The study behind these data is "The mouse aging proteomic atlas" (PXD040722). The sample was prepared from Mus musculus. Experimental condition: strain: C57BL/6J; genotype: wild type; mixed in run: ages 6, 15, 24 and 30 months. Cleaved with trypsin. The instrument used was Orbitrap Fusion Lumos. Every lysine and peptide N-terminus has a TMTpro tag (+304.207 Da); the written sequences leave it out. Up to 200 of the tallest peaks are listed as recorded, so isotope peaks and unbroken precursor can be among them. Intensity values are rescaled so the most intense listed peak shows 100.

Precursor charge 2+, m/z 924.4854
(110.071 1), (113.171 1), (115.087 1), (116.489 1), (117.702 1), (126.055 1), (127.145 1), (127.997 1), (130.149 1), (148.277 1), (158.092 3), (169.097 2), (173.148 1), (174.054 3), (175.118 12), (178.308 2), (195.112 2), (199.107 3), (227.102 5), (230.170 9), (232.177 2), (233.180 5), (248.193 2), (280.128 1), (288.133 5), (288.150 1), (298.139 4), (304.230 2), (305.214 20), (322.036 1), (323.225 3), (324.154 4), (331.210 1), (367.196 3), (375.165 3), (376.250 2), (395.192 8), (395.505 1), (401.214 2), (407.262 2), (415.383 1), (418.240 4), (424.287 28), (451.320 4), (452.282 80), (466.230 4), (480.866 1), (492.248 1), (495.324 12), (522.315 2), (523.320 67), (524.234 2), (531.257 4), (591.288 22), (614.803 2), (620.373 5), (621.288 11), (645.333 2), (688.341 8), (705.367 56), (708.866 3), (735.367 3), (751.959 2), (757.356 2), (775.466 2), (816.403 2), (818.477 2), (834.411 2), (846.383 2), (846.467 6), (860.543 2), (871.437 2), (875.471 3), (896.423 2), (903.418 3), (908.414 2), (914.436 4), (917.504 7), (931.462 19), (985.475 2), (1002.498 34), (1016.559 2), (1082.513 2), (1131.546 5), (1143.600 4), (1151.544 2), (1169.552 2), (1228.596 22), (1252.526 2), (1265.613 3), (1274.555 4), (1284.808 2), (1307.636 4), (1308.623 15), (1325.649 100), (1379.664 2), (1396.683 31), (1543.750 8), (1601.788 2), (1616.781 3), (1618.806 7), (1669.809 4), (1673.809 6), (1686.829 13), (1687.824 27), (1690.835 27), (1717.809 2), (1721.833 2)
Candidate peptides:
1) FAPPEAPEPW[+3.9949]SGVR (prob. 90%)
Molecular formula: C79[13C]7H127N19[15N]2O24 | Mass error: +1.3 ppm | Intensity explained: 76% | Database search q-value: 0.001 | Observed mass: 1846.956 Da | Residues whose order the peaks leave open: P9-W10, G12-V13
Identified fragments:
158.092 → y1-NH3+
169.097 → internal-AP
175.118 → y1+
195.112 → internal-PP
199.107 → internal-PE-CO
227.102 → internal-PE
280.128 → internal-PEA-H2O
288.133 → internal-PW[+3.9949]
298.139 → internal-PEA
305.214 → tag ion
324.154 → internal-PPE
331.210 → y3+
375.165 → internal-PW[+3.9949]S
395.192 → internal-APPE
401.214 → y4-NH3+
418.240 → y4+
424.287 → a1+
452.282 → b1+
466.230 → y8++
492.248 → internal-PPEAP
495.324 → a2+
523.320 → b2+
524.234 → internal-PEAPE
531.257 → internal-PW[+3.9949]SGV
591.288 → y5-NH3+
614.803 → y11++
620.373 → b3+
621.288 → internal-PPEAPE
688.341 → y6-NH3+
705.367 → y6+
816.403 → y7-H2O+
818.477 → a5+
834.411 → y7+
846.467 → b5+
914.436 → y8-NH3+
917.504 → b6+
931.462 → y8+
985.475 → y9-NH3+
1002.498 → y9+
1131.546 → y10+
1143.600 → b8+
1228.596 → y11+
1307.636 → y12-H2O+
1308.623 → y12-NH3+
1325.649 → y12+
1379.664 → y13-NH3+
1396.683 → y13+